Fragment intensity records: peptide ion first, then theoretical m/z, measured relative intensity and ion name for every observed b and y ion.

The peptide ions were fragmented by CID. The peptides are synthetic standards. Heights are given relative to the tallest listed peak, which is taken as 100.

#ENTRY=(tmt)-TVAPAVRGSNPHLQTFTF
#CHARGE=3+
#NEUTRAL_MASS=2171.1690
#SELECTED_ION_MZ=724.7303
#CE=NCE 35
#Peak m/z	height (%)	ion
267.134	4	y2
462.795	6	b7^2+
501.323	6	b3
534.822	2	b9^2+
591.843	48	b10^2+
624.804	6	y11^2+
640.370	8	b11^2+
643.309	10	y5
669.413	58	b5
702.855	12	y12^2+
708.899	77	b12^2+
752.389	4	y13^2+
756.393	6	y6
765.441	100	b13^2+
829.470	63	b14^2+
871.952	2	y16^2+
879.994	10	b15^2+
953.528	15	b16^2+
990.504	12	y8
//

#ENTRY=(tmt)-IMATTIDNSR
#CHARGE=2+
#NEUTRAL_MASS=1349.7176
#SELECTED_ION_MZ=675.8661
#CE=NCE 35
#Peak m/z	height (%)	ion
262.151	2	y2
343.254	32	b1
376.194	82	y3
439.222	1	y8^2+
474.295	24	b2
491.221	6	y4
545.332	19	b3
604.305	5	y5
646.380	14	b4
705.353	8	y6
747.427	15	b5
806.400	16	y7
860.511	13	b6
877.437	25	y8
975.538	100	b7
1008.478	64	y9
1089.581	7	b8
1176.613	7	b9
//

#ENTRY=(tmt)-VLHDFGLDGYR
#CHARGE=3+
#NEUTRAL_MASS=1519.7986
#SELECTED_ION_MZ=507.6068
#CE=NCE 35
#Peak m/z	height (%)	ion
175.119	3	y1
290.194	26	b3^2+
312.161	7	y5^2+
329.239	4	b1
338.182	2	y2
347.708	100	b4^2+
395.204	34	y3
414.206	4	y7^2+
421.242	27	b5^2+
442.323	25	b2
449.753	52	b6^2+
471.719	3	y8^2+
540.249	3	y9^2+
563.808	35	b8^2+
579.382	11	b3
592.319	3	b9^2+
623.315	9	y5
673.851	2	b10^2+
680.336	48	y6
694.409	5	b4
827.405	23	y7
942.432	11	y8
//

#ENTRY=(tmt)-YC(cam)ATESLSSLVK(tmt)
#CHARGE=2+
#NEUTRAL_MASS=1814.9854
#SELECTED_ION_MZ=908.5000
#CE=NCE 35
#Peak m/z	height (%)	ion
376.276	100	y1
393.234	35	b1
475.344	54	y2
553.264	46	b2
588.428	26	y3
596.853	18	y9^2+
624.301	35	b3
675.460	47	y4
725.349	36	b4
762.492	88	y5
854.392	98	b5
875.576	51	y6
941.424	50	b6
962.608	91	y7
1054.508	43	b7
1091.651	40	y8
1141.540	41	b8
1192.699	55	y9
1228.572	23	b9
1263.736	36	y10
1341.656	32	b10
1423.766	57	y11
1440.724	88	b11
//

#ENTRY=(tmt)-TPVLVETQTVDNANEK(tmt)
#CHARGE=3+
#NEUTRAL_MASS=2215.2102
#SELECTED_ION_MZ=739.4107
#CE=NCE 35
#Peak m/z	height (%)	ion
331.218	5	b1
376.276	19	y1
402.724	1	y5^2+
460.238	1	y6^2+
505.318	10	y2
509.772	5	y7^2+
527.339	5	b3
560.296	3	y8^2+
619.361	25	y3
624.325	2	y9^2+
640.423	100	b4
674.849	4	y10^2+
690.398	16	y4
788.904	2	y12^2+
804.441	12	y5
868.534	10	b6
894.981	1	y14^2+
919.468	29	y6
969.582	3	b7
1018.537	5	y7
1097.640	5	b8
1119.584	4	y8
1198.688	1	b9
1297.756	1	b10
//

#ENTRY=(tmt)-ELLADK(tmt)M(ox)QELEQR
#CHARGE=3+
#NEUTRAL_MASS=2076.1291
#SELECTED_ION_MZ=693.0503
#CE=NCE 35
#Peak m/z	height (%)	ion
303.178	60	y2
545.304	20	y4
653.853	100	y8^2+
674.347	40	y5
766.923	20	b9^2+
771.445	100	b5
823.465	20	b10^2+
859.969	20	y12^2+
887.987	100	b11^2+
952.016	20	b12^2+
//

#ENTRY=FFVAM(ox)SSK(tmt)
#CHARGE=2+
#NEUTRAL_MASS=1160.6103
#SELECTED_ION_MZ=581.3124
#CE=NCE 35
#Peak m/z	height (%)	ion
295.144	49	b2
349.191	17	y4^2+
376.276	59	y1
384.710	17	y5^2+
394.213	33	b3
434.244	56	y6^2+
463.308	55	y2
465.250	27	b4
507.778	7	y7^2+
550.340	100	y3
612.285	51	b5
697.375	56	y4
699.317	22	b6
768.412	85	y5
786.349	14	b7
867.481	21	y6
//

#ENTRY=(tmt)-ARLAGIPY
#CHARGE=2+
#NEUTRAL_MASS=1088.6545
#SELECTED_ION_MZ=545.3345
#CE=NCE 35
#Peak m/z	height (%)	ion
182.081	1	y1
279.134	90	y2
301.207	1	b1
321.218	3	b4^2+
349.729	25	b5^2+
392.218	57	y3
406.271	38	b6^2+
454.798	40	b7^2+
457.308	3	b2
570.393	1	b3
641.430	3	b4
698.451	15	b5
789.462	2	y7
811.535	100	b6
//

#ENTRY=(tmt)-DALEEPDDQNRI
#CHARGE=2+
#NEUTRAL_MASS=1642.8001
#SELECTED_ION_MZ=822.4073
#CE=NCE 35
#Peak m/z	height (%)	ion
345.197	25	b1
380.683	1	y6^2+
402.246	2	y3
416.234	20	b2
529.318	26	b3
530.305	80	y4
645.331	81	y5
658.361	62	b4
756.860	35	b11^2+
760.358	5	y6
787.404	100	b5
857.411	68	y7
884.456	2	b6
986.454	25	y8
999.483	81	b7
1114.510	79	b8
1115.496	44	y9
1228.580	11	y10
1242.569	5	b9
1299.618	22	y11
1356.612	3	b10
//

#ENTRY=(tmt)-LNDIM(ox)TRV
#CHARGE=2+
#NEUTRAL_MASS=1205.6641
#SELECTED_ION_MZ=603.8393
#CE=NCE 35
#Peak m/z	height (%)	ion
343.254	1	b1
522.270	10	y4
545.300	3	b7^2+
572.324	100	b3
635.354	11	y5
685.408	2	b4
832.444	1	b5
864.424	1	y7
//

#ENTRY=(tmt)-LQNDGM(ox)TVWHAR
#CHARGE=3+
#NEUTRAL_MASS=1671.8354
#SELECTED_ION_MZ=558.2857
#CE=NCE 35
#Peak m/z	height (%)	ion
175.119	5	y1
246.156	11	y2
285.151	9	y4^2+
334.685	7	y5^2+
343.254	7	b1
383.215	30	y3
385.209	14	y6^2+
458.727	11	y7^2+
471.313	23	b2
487.237	36	y8^2+
544.751	7	y9^2+
569.294	100	y4
585.356	7	b3
601.772	2	y10^2+
668.363	25	y5
700.383	43	b4
714.351	18	b10^2+
749.869	18	b11^2+
757.404	34	b5
769.410	30	y6
904.440	9	b6
916.446	2	y7
1005.487	7	b7
1104.556	7	b8
1290.635	2	b9
//

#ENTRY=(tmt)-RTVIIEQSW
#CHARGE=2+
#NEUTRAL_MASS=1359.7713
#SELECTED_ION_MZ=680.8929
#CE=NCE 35
#Peak m/z	height (%)	ion
205.097	5	y1
292.129	14	y2
350.239	4	b4^2+
386.271	5	b1
406.781	13	b5^2+
420.188	3	y3
471.303	47	b6^2+
487.319	1	b2
535.332	89	b7^2+
549.230	3	y4
578.848	100	b8^2+
586.387	9	b3
662.314	6	y5
699.471	23	b4
812.556	32	b5
941.598	36	b6
1069.657	26	b7
1156.689	10	b8
//

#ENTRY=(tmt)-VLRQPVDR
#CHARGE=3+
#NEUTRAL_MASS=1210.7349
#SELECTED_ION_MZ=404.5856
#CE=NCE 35
#Peak m/z	height (%)	ion
175.119	40	y1
243.637	4	y4^2+
290.146	8	y2
299.716	34	b3^2+
307.666	5	y5^2+
329.239	12	b1
363.745	17	b4^2+
385.717	22	y6^2+
389.214	14	y3
412.271	2	b5^2+
442.323	18	b2
461.805	16	b6^2+
486.267	34	y4
519.319	100	b7^2+
598.424	9	b3
614.326	8	y5
883.511	2	y7
//